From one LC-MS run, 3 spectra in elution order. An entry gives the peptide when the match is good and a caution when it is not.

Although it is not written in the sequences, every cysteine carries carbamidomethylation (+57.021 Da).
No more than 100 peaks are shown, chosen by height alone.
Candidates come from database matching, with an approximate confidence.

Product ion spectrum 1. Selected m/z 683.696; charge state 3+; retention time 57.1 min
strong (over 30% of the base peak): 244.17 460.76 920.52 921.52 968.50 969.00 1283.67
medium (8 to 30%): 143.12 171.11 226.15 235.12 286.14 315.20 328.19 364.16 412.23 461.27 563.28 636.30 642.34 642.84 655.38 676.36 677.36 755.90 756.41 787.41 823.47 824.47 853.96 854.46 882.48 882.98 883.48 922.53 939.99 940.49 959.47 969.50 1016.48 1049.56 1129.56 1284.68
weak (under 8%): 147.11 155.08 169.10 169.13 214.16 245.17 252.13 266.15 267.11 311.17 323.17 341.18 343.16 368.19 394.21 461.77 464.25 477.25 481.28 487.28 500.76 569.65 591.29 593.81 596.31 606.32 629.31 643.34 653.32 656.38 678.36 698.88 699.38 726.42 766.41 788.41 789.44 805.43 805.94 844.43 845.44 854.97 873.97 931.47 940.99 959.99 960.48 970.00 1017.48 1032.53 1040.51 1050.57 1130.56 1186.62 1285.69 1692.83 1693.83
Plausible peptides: none found

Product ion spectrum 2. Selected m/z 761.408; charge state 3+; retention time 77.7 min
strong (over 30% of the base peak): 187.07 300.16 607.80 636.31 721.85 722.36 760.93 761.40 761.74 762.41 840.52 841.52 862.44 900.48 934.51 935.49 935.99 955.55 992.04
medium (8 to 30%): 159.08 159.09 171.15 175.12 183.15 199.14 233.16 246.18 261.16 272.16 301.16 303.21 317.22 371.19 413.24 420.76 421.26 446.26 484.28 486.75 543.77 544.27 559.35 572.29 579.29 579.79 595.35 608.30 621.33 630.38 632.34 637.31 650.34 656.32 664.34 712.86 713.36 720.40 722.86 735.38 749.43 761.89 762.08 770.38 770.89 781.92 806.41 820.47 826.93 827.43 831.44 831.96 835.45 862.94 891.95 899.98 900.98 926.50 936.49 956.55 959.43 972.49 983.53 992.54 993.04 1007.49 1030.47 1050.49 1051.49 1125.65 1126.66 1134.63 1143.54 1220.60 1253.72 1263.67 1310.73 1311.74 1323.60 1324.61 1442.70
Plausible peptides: not identified

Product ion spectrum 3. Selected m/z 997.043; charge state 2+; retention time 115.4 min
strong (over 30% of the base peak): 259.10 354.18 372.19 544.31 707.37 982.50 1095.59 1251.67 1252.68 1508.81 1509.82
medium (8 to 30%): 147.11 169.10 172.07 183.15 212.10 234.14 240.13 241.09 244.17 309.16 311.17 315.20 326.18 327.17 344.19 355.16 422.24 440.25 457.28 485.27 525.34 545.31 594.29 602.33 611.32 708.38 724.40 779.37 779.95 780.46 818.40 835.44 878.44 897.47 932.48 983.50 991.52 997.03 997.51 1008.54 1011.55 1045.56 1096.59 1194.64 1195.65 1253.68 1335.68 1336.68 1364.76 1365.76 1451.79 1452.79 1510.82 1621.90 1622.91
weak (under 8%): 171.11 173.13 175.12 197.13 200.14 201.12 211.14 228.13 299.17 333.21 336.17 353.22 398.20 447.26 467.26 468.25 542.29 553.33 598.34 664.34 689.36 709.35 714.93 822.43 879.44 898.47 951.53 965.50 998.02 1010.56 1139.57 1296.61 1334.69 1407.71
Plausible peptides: no peptide assigned

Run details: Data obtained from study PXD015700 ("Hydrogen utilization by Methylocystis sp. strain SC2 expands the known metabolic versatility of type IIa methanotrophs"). Organism of origin: Methylocystis hydrogenophila. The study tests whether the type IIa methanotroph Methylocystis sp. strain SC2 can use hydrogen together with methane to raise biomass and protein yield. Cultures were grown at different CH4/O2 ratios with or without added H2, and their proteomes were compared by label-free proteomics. The sample: strain: SC2; material: cells. Proteolysis was carried out with trypsin. Spectra were acquired on Q Exactive.